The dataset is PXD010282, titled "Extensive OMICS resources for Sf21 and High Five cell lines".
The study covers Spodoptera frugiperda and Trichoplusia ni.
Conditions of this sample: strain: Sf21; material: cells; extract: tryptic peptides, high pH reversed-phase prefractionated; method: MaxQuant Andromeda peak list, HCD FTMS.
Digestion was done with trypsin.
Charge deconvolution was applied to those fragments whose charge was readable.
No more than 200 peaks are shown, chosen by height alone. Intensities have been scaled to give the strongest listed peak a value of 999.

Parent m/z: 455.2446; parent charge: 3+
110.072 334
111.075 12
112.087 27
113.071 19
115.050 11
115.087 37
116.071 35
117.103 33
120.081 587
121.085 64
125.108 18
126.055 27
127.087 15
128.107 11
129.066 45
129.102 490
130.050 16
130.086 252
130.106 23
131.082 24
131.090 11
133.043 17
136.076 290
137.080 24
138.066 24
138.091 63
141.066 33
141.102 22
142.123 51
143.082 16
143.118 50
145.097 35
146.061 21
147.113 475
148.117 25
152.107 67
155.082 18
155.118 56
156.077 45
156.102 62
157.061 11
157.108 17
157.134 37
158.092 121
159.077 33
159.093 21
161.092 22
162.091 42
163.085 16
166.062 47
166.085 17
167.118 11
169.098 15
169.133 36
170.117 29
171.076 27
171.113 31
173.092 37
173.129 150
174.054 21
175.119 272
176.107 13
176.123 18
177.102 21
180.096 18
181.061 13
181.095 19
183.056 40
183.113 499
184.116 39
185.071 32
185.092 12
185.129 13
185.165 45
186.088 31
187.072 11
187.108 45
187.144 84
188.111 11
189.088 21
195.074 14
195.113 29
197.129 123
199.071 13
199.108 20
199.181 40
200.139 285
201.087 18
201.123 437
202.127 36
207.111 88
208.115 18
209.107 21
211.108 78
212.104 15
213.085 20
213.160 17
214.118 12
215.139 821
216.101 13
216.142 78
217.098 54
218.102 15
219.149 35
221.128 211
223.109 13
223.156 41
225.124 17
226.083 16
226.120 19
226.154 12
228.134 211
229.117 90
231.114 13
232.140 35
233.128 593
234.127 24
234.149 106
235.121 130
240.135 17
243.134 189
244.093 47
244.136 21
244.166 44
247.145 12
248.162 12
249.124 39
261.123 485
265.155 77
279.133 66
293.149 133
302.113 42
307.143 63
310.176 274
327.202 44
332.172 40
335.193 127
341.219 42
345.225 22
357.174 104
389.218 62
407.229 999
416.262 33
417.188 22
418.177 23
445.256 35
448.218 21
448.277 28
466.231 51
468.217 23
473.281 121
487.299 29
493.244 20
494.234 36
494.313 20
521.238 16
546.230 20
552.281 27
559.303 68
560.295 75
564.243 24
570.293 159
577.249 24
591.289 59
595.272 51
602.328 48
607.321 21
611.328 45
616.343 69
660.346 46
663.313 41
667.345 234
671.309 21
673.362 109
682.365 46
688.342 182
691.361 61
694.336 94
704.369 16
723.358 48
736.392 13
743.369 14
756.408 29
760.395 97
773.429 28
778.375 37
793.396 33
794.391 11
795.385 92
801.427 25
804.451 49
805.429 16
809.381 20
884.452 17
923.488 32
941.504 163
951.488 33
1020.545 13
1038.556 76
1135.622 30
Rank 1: EVPPHLNEITSK (99%)
Chemical formula: C60H98N16O20
Monoisotopic mass: 1362.7143 Da
Explained intensity: 21%
Neutral mass: 1362.712 Da
Residues the ladder does not order: E1-V2, N7-E8, T10-S11
Peak identities: 147.11 [y1]; 335.19 [y3]; 448.28 [y4]; 691.36 [y6]; 804.45 [y7]; 941.50 [y8]; 1038.56 [y9]; 1135.62 [y10]; 229.12 [b2]; 673.36 [b6]; 129.10 [y1-H2O]; 130.09 [y1-NH3]; 159.09 [y3-H2O^2+]; 559.30 [y5-H2O]; 560.30 [y5-NH3]; 923.49 [y8-H2O]; 1020.55 [y9-H2O]; 211.11 [b2-H2O]; 201.12 [a2]; 682.37 [p^2+]; 110.07 [imm. H]; 111.08 [imm. H isotope]; 130.11 [y1-H2O isotope]; 131.09 [y1-NH3 isotope]; 148.12 [y1 isotope]; 202.13 [a2 isotope]